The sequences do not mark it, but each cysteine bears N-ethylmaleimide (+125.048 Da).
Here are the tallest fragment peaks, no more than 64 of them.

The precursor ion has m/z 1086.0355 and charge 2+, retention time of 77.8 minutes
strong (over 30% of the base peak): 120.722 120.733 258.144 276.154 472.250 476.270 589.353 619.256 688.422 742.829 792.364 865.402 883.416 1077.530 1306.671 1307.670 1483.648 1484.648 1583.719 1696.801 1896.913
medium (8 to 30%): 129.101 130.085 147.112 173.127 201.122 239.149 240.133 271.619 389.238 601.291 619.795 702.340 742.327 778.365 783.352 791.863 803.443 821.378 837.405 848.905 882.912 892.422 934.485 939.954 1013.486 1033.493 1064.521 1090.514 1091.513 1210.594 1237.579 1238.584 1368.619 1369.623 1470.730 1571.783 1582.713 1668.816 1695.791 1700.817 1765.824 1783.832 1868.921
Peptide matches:
* VRTDETYPAGFMDVISIEK, confident, 99%
Molecular formula: C96H151N23O32S; Share of listed intensity explained: 59%; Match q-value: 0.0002; Neutral mass: 2170.056 Da; Order not shown by the fragments: V1-D4, P8-A9
Assignments:
y1 147.112
y2 276.154
y3 389.238
y4 476.270
y5 589.353
y6 688.422
y7 803.443
y8 934.485
y12 1306.671
b4 472.250
b5 601.291
b6 702.340
b7 865.402
b9 1033.493
b10 1090.514
b11 1237.579
b12 1368.619
b13 1483.648
b13^2 742.327
b14 1582.713
b14^2 791.863
b15 1695.791
y1-H2O 129.101
y1-NH3 130.085
y2-H2O 258.144
y9-NH3 1064.521
b2-NH3 239.149
b14-NH3^2 783.352
b16-H2O^2 882.912
b17-NH3^2 939.954
a7 837.405
precursor-NH3^2 1077.530
IS-CO internal 173.127
IS internal 201.122
PAGFMD internal 619.256
b10 13C 1091.513
b11 13C 1238.584
y12 13C 1307.670
b12 13C 1369.623

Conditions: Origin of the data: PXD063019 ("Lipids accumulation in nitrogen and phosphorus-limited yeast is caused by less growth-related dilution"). The study covers Yarrowia lipolytica and Rhodotorula toruloides. Sample conditions: strain: IFO0880; material: cells; method: label-free data-dependent acquisition, Orbitrap Fusion Lumos. Digestion was done with trypsin. Fragmented by HCD.